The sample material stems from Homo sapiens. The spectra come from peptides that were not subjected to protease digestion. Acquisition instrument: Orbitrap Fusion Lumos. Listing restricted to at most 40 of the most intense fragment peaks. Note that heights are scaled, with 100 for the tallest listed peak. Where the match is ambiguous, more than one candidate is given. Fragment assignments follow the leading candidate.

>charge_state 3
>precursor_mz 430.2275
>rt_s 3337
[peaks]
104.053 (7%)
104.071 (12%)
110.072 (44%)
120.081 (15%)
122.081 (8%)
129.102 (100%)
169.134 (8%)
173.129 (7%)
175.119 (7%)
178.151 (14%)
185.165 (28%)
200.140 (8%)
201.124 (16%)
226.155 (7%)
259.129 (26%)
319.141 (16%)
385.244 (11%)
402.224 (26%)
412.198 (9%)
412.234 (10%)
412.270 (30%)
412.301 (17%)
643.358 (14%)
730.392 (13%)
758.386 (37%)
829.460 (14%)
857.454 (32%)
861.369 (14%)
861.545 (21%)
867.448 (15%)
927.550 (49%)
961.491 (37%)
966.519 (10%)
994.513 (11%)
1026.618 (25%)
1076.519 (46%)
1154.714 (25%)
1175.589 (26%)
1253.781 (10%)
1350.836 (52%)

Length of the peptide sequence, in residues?
It has 10 residues.

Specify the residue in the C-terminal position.
Tyrosine (Y).

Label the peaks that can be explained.
mz,ion
1076.52,y8
110.07,H immonium
961.49,y7
857.45,b7
185.17,a2
1175.59,y9
319.14,y2
120.08,F immonium
829.46,a7

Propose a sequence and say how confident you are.
#1 LVDERPFLHY - 99%

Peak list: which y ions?
y2, y7, y8 and y9.

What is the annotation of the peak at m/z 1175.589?
The ion y9 accounts for m/z 1175.589: the last 9 residues (VDERPFLHY), charge 1+.

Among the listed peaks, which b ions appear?
b7.